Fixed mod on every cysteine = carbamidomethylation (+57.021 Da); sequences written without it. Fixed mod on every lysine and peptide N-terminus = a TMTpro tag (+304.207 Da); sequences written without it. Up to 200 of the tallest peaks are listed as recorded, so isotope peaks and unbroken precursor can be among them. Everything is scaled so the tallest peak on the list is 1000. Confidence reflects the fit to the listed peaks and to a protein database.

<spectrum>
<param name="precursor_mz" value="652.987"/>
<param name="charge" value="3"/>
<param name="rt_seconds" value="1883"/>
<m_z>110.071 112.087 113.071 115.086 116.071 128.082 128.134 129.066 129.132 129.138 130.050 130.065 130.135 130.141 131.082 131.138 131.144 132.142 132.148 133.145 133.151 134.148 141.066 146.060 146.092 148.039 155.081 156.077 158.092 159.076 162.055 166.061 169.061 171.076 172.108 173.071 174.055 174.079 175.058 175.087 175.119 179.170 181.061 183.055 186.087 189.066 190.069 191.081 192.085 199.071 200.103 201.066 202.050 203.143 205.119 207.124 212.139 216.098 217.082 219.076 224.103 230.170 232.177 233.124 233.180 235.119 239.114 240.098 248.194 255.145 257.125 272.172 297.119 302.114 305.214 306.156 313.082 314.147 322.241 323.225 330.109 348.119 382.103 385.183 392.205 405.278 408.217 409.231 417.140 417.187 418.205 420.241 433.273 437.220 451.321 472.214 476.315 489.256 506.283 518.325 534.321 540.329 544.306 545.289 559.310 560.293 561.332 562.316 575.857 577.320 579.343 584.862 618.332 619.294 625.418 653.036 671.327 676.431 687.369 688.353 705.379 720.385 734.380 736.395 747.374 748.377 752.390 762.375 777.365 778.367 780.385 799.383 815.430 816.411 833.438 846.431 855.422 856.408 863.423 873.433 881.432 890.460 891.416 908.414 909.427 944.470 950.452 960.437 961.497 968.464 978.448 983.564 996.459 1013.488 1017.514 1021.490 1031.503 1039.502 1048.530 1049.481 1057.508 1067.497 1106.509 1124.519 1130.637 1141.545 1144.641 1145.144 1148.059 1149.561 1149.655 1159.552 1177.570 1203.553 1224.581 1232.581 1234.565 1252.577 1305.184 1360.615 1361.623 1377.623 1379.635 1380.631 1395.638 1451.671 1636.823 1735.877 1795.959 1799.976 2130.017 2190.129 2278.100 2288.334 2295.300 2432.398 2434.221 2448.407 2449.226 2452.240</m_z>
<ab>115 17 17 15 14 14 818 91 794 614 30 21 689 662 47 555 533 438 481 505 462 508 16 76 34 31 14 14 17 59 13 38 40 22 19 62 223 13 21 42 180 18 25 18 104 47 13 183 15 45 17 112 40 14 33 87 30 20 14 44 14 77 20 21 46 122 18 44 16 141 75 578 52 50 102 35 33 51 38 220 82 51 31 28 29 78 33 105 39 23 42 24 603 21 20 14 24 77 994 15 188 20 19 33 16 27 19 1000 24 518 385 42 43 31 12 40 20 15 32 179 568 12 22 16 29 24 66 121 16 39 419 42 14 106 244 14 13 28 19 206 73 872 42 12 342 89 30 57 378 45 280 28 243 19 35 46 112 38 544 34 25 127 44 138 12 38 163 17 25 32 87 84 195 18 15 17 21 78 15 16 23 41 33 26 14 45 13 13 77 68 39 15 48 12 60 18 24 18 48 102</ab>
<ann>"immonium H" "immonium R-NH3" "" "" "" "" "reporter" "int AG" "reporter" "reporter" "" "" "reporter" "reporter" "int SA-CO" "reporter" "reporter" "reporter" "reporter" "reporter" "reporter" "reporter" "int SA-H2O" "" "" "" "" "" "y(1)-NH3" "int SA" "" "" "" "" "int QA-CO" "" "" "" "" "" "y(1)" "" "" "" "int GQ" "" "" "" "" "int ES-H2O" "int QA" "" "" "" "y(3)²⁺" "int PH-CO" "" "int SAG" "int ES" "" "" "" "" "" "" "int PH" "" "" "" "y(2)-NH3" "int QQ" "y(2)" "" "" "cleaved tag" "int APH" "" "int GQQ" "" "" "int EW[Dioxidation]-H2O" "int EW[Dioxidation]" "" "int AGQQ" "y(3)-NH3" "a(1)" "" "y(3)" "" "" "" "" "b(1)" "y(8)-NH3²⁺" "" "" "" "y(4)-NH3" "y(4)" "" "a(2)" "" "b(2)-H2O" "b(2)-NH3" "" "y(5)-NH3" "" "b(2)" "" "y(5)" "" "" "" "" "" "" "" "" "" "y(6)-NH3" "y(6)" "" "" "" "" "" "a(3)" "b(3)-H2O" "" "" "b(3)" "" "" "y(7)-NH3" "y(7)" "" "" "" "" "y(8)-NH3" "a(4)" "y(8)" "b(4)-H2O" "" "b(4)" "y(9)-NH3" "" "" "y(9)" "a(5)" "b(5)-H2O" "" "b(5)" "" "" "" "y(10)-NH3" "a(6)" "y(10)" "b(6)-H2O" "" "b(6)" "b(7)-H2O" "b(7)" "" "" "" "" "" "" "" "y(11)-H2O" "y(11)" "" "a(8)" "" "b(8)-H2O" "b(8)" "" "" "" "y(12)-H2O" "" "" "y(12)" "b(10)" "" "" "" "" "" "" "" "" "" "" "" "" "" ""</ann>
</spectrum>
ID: QEW[Dioxidation]ESAGQQAPHPR
Match confidence: fairly high
Modifications: dioxidation on W3; Formula: C77[13C]7H126N24[15N]2O28; Theoretical neutral mass: 1955.9410 Da; Intensity explained: 80%; Bond coverage: 13 of 13; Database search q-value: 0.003; Protein match: Drebrin-like protein (Dbnl, Q9JHL4); Residues: 253-266; Taxon: Rattus norvegicus

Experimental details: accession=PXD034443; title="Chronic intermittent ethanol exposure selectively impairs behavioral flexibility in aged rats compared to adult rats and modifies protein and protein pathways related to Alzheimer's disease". Species of origin: Rattus norvegicus. Sample details: material: hippocampus; time: aged (70 weeks old at start); tmt mix: ethanol gavage and water gavage rats; fraction: 13. Cleavage enzyme: trypsin. MS instrument: Q Exactive HF.